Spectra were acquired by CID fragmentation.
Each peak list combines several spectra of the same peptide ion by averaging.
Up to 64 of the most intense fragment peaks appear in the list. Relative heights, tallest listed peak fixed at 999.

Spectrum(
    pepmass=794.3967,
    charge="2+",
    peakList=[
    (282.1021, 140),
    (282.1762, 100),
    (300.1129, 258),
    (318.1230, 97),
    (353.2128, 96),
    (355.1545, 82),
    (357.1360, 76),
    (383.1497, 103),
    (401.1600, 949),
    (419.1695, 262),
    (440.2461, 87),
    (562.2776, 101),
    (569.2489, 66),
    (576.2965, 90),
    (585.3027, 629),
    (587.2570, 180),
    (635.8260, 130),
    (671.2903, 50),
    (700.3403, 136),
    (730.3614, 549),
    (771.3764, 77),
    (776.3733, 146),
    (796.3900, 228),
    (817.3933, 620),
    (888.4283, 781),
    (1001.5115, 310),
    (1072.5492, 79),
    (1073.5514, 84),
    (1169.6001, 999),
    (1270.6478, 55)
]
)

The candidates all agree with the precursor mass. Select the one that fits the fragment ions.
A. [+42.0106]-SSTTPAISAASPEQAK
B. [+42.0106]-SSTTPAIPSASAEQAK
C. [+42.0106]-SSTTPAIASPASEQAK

It is C, [+42.0106]-SSTTPAIASPASEQAK. Matched b and y ions stand at 12 for A, 11 for B and 15 for C.

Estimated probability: 99%
Ions assigned: y12 = 1169.6001; b4-H2O = 401.1600; y9 = 888.4283; y12 2+ = 585.3027; y8 = 817.3933; y7 = 730.3614; y10 = 1001.5115; b4 = 419.1695; b3-H2O = 300.1129; b6 = 587.2570; b7 = 700.3403; y13 2+ = 635.8260; y5 = 562.2776; PAI internal = 282.1762; b3 = 318.1230; PAIA internal = 353.2128; y12-H2O 2+ = 576.2965; PAIAS internal = 440.2461; y11 M+1 = 1073.5514; y11 = 1072.5492; b8 = 771.3764; b6-H2O = 569.2489; y13 = 1270.6478